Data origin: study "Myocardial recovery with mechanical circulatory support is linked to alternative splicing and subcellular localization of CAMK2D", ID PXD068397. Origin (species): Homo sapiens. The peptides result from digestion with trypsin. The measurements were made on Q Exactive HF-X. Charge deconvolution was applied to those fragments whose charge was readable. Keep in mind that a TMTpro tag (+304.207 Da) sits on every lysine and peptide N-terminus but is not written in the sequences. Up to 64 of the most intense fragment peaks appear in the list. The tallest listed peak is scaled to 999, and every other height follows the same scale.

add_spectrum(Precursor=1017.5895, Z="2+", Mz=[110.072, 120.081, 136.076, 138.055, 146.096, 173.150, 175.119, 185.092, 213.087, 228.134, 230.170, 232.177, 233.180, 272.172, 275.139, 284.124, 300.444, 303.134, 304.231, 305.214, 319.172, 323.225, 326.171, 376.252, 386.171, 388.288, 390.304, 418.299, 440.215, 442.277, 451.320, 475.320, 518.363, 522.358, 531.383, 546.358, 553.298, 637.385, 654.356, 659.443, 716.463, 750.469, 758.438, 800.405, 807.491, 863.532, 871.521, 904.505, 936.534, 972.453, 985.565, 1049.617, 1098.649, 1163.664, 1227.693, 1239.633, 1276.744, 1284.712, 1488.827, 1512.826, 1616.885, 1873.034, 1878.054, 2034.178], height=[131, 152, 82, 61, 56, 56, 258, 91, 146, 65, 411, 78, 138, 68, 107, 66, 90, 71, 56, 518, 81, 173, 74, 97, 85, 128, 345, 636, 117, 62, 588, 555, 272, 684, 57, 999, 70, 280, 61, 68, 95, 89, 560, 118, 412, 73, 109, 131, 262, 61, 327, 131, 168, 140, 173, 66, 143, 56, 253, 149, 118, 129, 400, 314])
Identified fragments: {"int(PD-CO)": 185.092, "int(PD)": 213.087, "int(IN)": 228.134, "int(APD)": 284.124, "whole tag": 305.214, "int(PDI)": 326.171, "a1": 390.304, "b1": 418.299, "int(PDIN)": 440.215, "y1": 451.320, "b2": 475.320, "a3": 518.363, "y2": 522.358, "b3": 546.358, "int(PDINI)": 553.298, "y3": 637.385, "y4": 750.469, "b5": 758.438, "y5": 807.491, "b6": 871.521, "y6": 936.534, "b7": 985.565, "y7": 1049.617, "b8": 1098.649, "y8": 1163.664, "b9": 1227.693, "y9": 1276.744, "b10": 1284.712, "y11": 1488.827, "b12": 1512.826, "y13": 1616.885, "prec": 2034.178}
Putative peptide: LGAPDINIEGLDAK
Confidence: very strong, 99%
Not ruled out: none found
PTMs: only the fixed ones
Chemical formula: C78[13C]14H154N18[15N]4O28
Explained intensity: 71%
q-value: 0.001
Species: Homo sapiens
Specificity: one end was not made by the enzyme
Order not fixed by the main ion series: P4-D5